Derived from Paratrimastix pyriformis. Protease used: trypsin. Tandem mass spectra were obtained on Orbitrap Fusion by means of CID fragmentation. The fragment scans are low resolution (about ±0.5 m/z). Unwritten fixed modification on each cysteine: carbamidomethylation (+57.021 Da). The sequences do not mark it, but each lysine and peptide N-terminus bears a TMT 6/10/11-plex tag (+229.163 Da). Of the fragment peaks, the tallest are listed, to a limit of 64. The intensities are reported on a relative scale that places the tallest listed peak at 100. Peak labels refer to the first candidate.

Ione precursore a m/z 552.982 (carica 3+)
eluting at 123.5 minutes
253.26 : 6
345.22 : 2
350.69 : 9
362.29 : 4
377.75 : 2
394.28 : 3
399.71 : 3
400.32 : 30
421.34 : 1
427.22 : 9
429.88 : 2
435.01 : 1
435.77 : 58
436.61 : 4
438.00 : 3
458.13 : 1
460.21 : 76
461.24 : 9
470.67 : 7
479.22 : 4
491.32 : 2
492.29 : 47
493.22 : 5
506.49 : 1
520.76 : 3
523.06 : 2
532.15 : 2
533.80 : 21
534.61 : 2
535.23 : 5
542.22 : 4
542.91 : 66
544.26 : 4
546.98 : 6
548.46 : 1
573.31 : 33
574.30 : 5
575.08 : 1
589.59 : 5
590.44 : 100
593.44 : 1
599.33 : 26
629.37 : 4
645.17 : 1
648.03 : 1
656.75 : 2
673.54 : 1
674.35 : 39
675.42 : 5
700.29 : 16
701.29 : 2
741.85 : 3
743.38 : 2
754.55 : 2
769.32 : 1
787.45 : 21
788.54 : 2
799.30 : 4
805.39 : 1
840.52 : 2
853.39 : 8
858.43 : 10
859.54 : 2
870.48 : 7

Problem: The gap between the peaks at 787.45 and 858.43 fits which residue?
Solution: The spacing comes out at 70.98. That corresponds to alanine (A), residue mass 71.04.

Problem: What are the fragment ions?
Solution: {"y4": 460.21, "y5 +L": 573.31, "y6 +T": 674.35, "y7 +I": 787.45, "y7++": 394.28, "y8 +A": 858.43, "y9++ +V": 479.22, "b5": 629.37, "b6 +A": 700.29, "b6++": 350.69, "b7 +V": 799.30, "b7++": 400.32, "b8 +A": 870.48, "b8++": 435.77, "b9++ +I": 492.29, "b10++ +T": 542.91, "b11++ +L": 599.33, "b14++ +PGM": 741.85, "b10-H2O++": 533.80, "b11-H2O++": 590.44, "b8-H2O++ or b8-NH3++": 427.22, "y4 13C": 461.24, "y5 13C": 574.30, "y6 13C": 675.42, "b6 13C": 701.29, "y7 13C": 788.54, "y8 13C": 859.54}

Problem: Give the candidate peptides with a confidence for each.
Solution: ADAAAAVAITLPGMR, 0.99

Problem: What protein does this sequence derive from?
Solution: Alpha amylase (PAPYR_4149, A0ABQ8UMR9), residues 351 to 365.

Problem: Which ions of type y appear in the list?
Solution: y4, y5, y6, y7, y8 and y9.

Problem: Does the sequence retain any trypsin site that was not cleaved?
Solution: Zero.